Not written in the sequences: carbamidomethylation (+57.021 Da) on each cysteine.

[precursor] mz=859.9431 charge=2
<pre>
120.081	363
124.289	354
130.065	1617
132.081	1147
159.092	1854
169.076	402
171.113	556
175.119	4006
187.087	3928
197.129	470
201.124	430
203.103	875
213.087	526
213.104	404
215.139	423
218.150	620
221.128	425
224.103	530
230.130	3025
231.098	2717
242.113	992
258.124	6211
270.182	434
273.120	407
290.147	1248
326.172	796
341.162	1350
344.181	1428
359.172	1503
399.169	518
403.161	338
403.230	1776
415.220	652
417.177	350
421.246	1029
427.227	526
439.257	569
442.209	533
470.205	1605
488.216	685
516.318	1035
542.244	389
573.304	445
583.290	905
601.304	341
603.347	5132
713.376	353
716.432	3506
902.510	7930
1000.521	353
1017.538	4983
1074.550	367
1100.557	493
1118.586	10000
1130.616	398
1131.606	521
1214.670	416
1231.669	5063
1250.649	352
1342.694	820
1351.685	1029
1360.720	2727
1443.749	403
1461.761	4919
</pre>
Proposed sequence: AWTELTDWLSLLDR
P(correct): 0.99
Molecular formula: C79H119N19O24 | Monoisotopic mass: 1717.8675 Da | Explained intensity: 81% | Backbone bonds with an ion: 12 of 13 | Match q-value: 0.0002 | Observed mass: 1717.872 Da
Explained peaks: 175.119 y(1); 290.147 y(2); 403.230 y(3); 516.318 y(4); 603.347 y(5); 716.432 y(6); 902.510 y(7); 1017.538 y(8); 1118.586 y(9); 1231.669 y(10); 1360.720 y(11); 1461.761 y(12); 258.124 b(2); 359.172 b(3); 488.216 b(4); 601.304 b(5); 273.120 y(2)-NH3; 1000.521 y(8)-NH3; 1342.694 y(11)-H2O; 1443.749 y(12)-H2O; 341.162 b(3)-H2O; 470.205 b(4)-H2O; 583.290 b(5)-H2O; 230.130 a(2); 573.304 a(5); 197.129 LT-H2O internal; 201.124 LS internal; 203.103 TE-CO internal; 213.087 TE-H2O internal; 215.139 LT internal; 231.098 TE internal; 326.172 TEL-H2O internal; 344.181 TEL internal; 399.169 WTE-H2O internal; 403.161 TDW internal; 417.177 WTE internal; 159.092 imm. W

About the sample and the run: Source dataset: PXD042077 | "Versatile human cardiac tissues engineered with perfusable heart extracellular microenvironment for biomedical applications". The sample under study is from Sus scrofa domesticus. Sample details: material: decellularized heart extracellular matrix hydrogel. Peptides were generated by digestion with trypsin. Peptides were fragmented with HCD and the spectra were recorded on Q Exactive HF.